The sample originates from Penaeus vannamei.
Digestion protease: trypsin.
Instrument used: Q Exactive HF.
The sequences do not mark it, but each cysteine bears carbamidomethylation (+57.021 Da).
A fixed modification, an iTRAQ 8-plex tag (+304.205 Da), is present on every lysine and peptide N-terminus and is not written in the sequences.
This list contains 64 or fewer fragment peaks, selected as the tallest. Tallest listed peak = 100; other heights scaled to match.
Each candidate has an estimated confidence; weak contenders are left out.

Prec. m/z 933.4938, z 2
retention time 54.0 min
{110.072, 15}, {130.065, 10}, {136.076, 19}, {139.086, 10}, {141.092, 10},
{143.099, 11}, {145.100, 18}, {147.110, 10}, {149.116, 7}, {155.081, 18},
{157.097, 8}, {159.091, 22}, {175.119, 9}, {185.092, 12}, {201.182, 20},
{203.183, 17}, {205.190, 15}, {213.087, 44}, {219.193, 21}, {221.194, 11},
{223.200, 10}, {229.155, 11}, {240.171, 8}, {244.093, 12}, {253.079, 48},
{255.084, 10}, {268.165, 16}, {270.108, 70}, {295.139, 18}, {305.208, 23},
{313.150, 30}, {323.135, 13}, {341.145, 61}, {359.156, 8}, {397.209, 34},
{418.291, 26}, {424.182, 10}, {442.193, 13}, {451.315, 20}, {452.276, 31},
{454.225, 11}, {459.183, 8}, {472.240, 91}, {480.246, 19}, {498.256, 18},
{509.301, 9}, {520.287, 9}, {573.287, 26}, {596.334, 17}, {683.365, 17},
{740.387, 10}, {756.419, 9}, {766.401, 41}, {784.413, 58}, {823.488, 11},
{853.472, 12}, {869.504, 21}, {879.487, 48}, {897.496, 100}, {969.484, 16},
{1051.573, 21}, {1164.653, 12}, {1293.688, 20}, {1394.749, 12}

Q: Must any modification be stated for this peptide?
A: Negative.

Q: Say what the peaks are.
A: 472.240 is y5, 573.287 is y6 +T, 969.484 is y10, 452.276 is b1 +F, 509.301 is b2 +G, 596.334 is b3 +S, 683.365 is b4 +S, 784.413 is b5 +T, 897.496 is b6 +L, 1051.573 is b8 +PG, 1164.653 is b9 +L, 1293.688 is b10 +E, 1394.749 is b11 +T, 454.225 is y5-H2O, 766.401 is b5-H2O, 879.487 is b6-H2O, 756.419 is a5, 869.504 is a6, 244.093 is int. DGA, 268.165 is int. LPG, 270.108 is int. PDG, 341.145 is int. PDGA, 397.209 is int. PGLE, 498.256 is int. PGLET

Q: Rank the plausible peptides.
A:
1. FGSSTLPGLETPDGAL	0.99